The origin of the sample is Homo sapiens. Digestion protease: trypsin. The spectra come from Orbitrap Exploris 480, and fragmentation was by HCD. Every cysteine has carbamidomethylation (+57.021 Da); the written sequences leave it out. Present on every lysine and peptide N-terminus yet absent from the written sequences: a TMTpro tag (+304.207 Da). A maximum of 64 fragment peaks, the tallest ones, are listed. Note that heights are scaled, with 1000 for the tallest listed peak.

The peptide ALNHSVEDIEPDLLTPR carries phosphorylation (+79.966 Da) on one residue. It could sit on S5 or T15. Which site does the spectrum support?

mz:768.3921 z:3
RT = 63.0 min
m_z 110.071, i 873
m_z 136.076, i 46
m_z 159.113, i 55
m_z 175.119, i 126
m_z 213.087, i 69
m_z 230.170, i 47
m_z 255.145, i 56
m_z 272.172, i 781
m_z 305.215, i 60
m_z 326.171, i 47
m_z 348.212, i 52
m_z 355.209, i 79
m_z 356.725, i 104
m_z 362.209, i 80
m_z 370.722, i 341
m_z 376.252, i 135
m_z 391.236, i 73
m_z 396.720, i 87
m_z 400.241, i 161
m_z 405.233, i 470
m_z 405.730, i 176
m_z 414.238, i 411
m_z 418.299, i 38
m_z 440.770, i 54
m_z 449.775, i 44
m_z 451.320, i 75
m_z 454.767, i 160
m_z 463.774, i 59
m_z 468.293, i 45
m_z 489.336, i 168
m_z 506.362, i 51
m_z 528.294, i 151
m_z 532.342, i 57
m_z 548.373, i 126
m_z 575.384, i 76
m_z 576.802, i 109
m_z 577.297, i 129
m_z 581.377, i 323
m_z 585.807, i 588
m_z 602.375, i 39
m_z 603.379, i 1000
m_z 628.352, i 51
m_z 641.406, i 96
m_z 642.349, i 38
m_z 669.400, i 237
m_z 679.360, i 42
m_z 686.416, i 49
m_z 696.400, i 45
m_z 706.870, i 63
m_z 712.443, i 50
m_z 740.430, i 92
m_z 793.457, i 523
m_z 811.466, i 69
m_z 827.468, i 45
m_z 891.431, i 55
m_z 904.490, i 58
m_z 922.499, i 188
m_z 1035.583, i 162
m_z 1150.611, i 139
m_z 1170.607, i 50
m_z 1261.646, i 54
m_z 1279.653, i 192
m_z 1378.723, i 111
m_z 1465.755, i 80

T15 is the modified position, so the peptide reads ALNHSVEDIEPDLLT(+79.97)PR. With the modification on T15 there is a fit to b5++ at 414.238, b7++ at 528.294 and b8++ at 585.807; with it on S5 there is not.

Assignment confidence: confident
Annotation:
m/z 110.071: immonium H
m/z 175.119: y1
m/z 213.087: internal PD
m/z 255.145: y2-NH3
m/z 272.172: y2
m/z 305.215: whole tag
m/z 326.171: internal PDL
m/z 355.209: y3-H3PO4
m/z 362.209: b4-NH3++
m/z 370.722: b4++
m/z 376.252: b1
m/z 405.233: b5-H2O++
m/z 405.730: b5-NH3++
m/z 414.238: b5++
m/z 454.767: b6-H2O++
m/z 463.774: b6++
m/z 468.293: y4-H3PO4
m/z 489.336: b2
m/z 528.294: b7++
m/z 575.384: a3
m/z 576.802: b8-H2O++
m/z 577.297: b8-NH3++
m/z 581.377: y5-H3PO4
m/z 585.807: b8++
m/z 603.379: b3
m/z 642.349: b9++
m/z 679.360: y5
m/z 696.400: y6-H3PO4
m/z 706.870: b10++
m/z 712.443: a4
m/z 740.430: b4
m/z 793.457: y7-H3PO4
m/z 827.468: b5
m/z 891.431: y7
m/z 922.499: y8-H3PO4
m/z 1035.583: y9-H3PO4
m/z 1150.611: y10-H3PO4
m/z 1170.607: b8
m/z 1279.653: y11-H3PO4
m/z 1378.723: y12-H3PO4
m/z 1465.755: y13-H3PO4